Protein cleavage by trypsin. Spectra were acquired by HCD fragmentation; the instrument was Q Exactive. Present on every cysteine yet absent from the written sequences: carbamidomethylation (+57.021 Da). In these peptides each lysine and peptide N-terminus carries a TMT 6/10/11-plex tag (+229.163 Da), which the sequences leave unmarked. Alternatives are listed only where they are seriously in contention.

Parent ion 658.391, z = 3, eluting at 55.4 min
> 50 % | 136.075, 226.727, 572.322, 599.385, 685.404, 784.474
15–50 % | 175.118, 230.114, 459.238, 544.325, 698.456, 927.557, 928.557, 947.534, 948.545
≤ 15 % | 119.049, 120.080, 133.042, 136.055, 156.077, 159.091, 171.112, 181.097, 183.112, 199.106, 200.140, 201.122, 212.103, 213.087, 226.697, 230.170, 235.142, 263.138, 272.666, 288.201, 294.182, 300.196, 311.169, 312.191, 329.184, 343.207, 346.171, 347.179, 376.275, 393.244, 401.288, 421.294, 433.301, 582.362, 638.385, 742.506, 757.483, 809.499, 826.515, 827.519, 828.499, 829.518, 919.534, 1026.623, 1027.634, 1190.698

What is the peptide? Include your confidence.
DNILVYVTQVPTLLR - 99%

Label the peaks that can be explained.
136.075 is imm(Y), 171.112 is int(PT-CO), 175.118 is y1+, 181.097 is int(PT-H2O), 183.112 is int(VT-H2O), 199.106 is int(PT), 201.122 is int(VT), 212.103 is int(TQ-H2O), 230.114 is int(TQ), 230.170 is whole tag, 235.142 is int(VY-CO), 263.138 is int(VY), 288.201 is y2+, 294.182 is int(PTL-H2O), 300.196 is y5++, 311.169 is int(VTQ-H2O), 312.191 is int(PTL), 329.184 is int(VTQ), 401.288 is y3+, 459.238 is b2+, 544.325 is a3+, 572.322 is b3+, 582.362 is y5-NH3+, 599.385 is y5+, 685.404 is b4+, 698.456 is y6+, 784.474 is b5+, 826.515 is y7+, 919.534 is a6+, 927.557 is y8+, 928.557 is y8+ isotope, 947.534 is b6+, 948.545 is b6+ isotope, 1026.623 is y9+

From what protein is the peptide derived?
Importin beta-like SAD2 (SAD2, F4IRR2), residues 95 to 109 (shared; other genes: 1).